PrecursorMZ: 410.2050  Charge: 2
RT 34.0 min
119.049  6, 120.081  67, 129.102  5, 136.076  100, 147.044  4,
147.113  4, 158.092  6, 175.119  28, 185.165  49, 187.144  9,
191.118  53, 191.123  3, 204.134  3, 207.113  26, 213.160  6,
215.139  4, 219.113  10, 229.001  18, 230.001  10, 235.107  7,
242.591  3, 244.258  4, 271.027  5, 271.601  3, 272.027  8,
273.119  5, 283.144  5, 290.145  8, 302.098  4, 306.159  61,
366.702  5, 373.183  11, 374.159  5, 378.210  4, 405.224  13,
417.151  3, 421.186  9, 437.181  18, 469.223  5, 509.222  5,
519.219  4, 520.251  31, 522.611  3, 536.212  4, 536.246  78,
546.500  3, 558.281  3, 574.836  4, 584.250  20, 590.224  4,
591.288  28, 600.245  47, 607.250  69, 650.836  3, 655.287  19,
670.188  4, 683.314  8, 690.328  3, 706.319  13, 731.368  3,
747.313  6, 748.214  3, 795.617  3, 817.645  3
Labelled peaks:
| m/z | ion |
|---|---|
| 158.092 | y1-NH3 |
| 175.119 | y1 |
| 185.165 | a2 |
| 213.160 | b2 |
| 302.098 | int ADD |
| 306.159 | y2 |
| 421.186 | y3 |
| 536.212 | y4 |
| 590.224 | y5-NH3 |
| 607.250 | y5 |
| 706.319 | y6 |
Sequence: LVADDMR
Confidence in the match: confident
Molecular formula: C33H58N10O12S; Bonds covered: 6 of 6; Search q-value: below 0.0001; From protein: Fungal lipase-type domain-containing protein (CHLRE_09g390615v5, A0A2K3DE56); Species: Chlamydomonas reinhardtii; Measured neutral mass: 818.395 Da; Stretches of unproven order: none

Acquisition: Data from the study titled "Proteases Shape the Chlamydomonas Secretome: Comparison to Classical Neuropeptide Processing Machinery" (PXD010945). Species of origin: Chlamydomonas reinhardtii. The proteins had been digested by trypsin. MS used: Orbitrap Fusion.